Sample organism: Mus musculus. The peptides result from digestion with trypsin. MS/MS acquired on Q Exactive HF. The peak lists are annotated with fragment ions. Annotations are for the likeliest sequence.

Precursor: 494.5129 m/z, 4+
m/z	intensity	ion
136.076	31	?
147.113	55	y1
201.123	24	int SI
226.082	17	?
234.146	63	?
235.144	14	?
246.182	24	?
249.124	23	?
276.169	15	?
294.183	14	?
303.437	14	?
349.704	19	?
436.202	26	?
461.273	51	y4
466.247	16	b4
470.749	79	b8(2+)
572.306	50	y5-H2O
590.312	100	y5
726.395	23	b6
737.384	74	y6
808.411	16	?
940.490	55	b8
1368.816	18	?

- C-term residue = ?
  It is lysine (K).

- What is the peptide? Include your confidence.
  KHEAFLVDLNAFENSIK
ID confidence: almost certain

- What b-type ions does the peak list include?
  b4, b6 and b8.

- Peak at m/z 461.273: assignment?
  The peak at m/z 461.273 comes from y4, that is, the last 4 residues (NSIK), charge 1+.

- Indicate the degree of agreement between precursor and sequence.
  Compared with the calculated m/z (494.5125), the error amounts to +0.7 ppm.